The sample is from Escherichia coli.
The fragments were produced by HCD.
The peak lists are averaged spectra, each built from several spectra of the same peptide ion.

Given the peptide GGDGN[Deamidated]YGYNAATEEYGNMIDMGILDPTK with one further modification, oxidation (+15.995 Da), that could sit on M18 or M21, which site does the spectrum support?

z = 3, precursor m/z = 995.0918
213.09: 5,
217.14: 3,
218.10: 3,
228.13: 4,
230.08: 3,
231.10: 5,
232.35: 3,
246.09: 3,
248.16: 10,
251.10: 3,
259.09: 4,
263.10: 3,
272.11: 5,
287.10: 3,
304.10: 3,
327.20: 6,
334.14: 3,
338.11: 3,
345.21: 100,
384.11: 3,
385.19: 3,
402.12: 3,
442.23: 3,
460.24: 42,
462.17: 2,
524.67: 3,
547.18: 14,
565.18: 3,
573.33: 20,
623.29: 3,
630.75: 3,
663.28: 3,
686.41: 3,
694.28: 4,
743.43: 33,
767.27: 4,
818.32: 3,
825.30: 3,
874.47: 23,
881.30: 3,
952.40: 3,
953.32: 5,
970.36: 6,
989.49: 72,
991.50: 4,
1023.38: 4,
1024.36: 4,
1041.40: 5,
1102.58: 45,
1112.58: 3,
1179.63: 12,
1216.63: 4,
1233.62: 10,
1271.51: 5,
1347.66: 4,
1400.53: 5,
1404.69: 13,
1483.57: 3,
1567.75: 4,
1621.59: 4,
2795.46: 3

Ion evidence (y(8) at 874.47, y(9) at 989.49 and y(10) at 1102.58) fits M18, not M21. The site is M18: GGDGN[Deamidated]YGYNAATEEYGNM[Oxidation]IDMGILDPTK.

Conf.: near certain, 99%
Identified fragments: [(213.09, "int(DP)"), (230.08, "b(3)"), (231.10, "int(TE)"), (248.16, "y(2)"), (259.09, "int(EE)"), (287.10, "b(4)"), (304.10, "int(DMG)"), (327.20, "y(3)-H2O"), (345.21, "y(3)"), (384.11, "b(5)-H2O"), (402.12, "b(5)"), (442.23, "y(4)-H2O"), (460.24, "y(4)"), (547.18, "b(6)-H2O"), (565.18, "b(6)"), (573.33, "y(5)"), (686.41, "y(6)"), (743.43, "y(7)"), (767.27, "b(8)-H2O"), (874.47, "y(8)"), (881.30, "b(9)-H2O"), (953.32, "b(10)-NH3"), (970.36, "b(10)"), (989.49, "y(9)"), (1023.38, "b(11)-H2O"), (1024.36, "b(11)-NH3"), (1041.40, "b(11)"), (1102.58, "y(10)"), (1400.53, "b(14)")]